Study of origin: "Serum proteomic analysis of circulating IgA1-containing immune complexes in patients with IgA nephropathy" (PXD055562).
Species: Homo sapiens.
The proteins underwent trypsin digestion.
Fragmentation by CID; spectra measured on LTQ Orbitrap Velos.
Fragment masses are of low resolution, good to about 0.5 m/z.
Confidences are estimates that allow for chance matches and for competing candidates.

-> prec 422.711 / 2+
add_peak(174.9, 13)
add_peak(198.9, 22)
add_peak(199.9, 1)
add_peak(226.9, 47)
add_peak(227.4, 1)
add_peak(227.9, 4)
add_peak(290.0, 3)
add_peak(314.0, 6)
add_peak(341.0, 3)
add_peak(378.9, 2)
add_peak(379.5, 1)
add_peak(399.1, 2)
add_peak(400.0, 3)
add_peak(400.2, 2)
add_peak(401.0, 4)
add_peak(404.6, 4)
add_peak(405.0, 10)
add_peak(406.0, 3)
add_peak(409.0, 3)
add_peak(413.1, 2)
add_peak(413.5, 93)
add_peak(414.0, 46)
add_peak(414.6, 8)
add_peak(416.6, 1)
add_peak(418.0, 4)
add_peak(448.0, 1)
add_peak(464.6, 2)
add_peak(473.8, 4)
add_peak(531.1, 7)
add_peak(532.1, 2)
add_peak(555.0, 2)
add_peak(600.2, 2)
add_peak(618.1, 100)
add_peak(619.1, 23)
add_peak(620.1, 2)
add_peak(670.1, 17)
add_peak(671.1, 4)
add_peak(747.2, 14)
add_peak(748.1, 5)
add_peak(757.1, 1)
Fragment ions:
- y1, 174.9
- a2, 198.9
- b2, 226.9
- y2, 290.0
- b3, 314.0
- a4, 399.1
- y3-H2O, 400.0
- y3-NH3, 401.0
- b4-H2O, 409.0
- precursor-H2O^2, 413.5
- y3, 418.0
- y4, 531.1
- y4 iso1, 532.1
- b5, 555.0
- y5, 618.1
- y5 iso1, 619.1
- b6, 670.1
- b6 iso1, 671.1
- y6, 747.2
- y6 iso1, 748.1
Interpretation: PESLQDR, 99%
Elemental formula: C34H57N11O14 | Calculated monoisotopic mass: 843.4086 Da | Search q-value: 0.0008 | Protein's organism: Homo sapiens | Observed mass: 843.407 Da | Specificity: one end was not made by the enzyme | Residues whose order the peaks leave open: none